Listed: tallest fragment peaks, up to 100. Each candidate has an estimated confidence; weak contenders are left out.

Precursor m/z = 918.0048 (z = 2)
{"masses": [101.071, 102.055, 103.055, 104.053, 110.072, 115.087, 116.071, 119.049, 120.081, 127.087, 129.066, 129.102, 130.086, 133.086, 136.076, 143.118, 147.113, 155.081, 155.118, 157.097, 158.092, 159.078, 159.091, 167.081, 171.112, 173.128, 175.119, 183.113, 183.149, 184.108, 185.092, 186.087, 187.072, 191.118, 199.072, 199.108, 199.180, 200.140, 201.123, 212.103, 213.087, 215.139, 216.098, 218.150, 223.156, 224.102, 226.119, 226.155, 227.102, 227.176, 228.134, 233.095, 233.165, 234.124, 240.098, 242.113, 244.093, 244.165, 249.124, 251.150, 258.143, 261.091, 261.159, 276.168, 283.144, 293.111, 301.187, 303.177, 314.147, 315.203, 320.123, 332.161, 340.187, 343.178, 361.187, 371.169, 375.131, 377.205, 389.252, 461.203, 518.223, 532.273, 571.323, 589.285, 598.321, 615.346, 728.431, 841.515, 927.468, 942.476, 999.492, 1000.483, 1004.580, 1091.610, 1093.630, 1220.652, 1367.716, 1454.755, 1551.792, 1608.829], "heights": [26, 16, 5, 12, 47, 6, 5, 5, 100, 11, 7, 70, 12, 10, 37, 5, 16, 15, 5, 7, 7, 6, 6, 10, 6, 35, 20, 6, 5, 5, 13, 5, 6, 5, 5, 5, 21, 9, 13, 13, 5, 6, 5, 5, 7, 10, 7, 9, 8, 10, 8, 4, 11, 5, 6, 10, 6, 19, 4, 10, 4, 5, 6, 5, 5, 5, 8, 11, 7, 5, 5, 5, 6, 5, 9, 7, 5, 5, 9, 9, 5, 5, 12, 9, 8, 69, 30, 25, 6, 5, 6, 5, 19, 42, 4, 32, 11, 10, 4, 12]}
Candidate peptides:
1. LLGPSFESYLLPELTR, very high
Modifications: none
Elemental formula: C86H135N19O25
Theoretical neutral mass: 1833.9877 Da
Mass error: +4.0 ppm
Matched intensity: 43%
Cleavages seen: 12 of 15
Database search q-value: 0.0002
Protein: Endothelial PAS domain-containing protein 1 (EPAS1, Q99814)
Location: 826-841
Species: Homo sapiens
Neutral mass: 1833.995 Da
Order taken from the database: G3-P4, P12-E13
Interpreted peaks: 120.081 (imm(F)), 615.346 (b6), 1091.610 (y9), 136.076 (imm(Y)), 1220.652 (b11), 728.431 (y6), 841.515 (y7), 199.180 (a2), 175.119 (y1), 1004.580 (y8), 102.055 (imm(E)), 1608.829 (y14), 1367.716 (y11), 224.102 (internal GPS-H2O), 227.176 (b2), 1454.755 (y12), 242.113 (internal GPS), 461.203 (internal PSFE), 389.252 (y3), 598.321 (y5-NH3), 158.092 (y1-NH3), 340.187 (internal LPE), 332.161 (internal PSF), 276.168 (y2)

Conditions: Sample origin: Homo sapiens. Recorded for this sample: material: cells; health: clear cell renal cell carcinoma; treatment: anti-HIF2A pull-down. The digest was prepared with trypsin. Spectra were recorded on Q Exactive using HCD fragmentation.